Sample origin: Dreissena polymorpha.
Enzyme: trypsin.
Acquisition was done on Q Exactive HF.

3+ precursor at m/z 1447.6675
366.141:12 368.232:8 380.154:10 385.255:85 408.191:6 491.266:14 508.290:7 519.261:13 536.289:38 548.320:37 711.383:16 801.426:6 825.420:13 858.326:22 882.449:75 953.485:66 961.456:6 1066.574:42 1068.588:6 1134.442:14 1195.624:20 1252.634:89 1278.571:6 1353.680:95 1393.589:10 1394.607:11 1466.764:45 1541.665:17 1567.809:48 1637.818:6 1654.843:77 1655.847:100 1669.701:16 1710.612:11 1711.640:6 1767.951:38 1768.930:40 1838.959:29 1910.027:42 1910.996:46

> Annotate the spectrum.
385.26 y3, 548.32 y4, 711.38 y5, 825.42 y6, 882.45 y7, 953.49 y8, 1066.57 y9, 1195.62 y10, 1252.63 y11, 1353.68 y12, 1466.76 y13, 1567.81 y14, 1654.84 y15, 1767.95 y16, 1838.96 y17, 1910.03 y18, 536.29 b4, 801.43 b7, 961.46 b8, 1278.57 b11, 1393.59 b12, 1669.70 b14, 368.23 y3-NH3, 1637.82 y15-NH3, 519.26 b4-NH3, 508.29 a4, 408.19 internal YPF, 1655.85 y15 13C

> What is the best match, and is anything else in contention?
KYPFPPAC(+57.02)TSEDFENM(+15.99)EADSVAALSTLTGELAGNYYPLR (confidence 99%)

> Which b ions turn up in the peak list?
b4, b7, b8, b11, b12 and b14.

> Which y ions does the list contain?
y3, y4, y5, y6, y7, y8, y9, y10, y11, y12, y13, y14, y15, y16, y17 and y18.

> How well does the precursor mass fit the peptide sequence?
Theoretical m/z = 1447.6716, thus error = -2.8 ppm.

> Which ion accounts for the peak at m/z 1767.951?
m/z 1767.951 represents y16, namely the last 16 residues (LSTLTGELAGNYYPLR), charge 1+.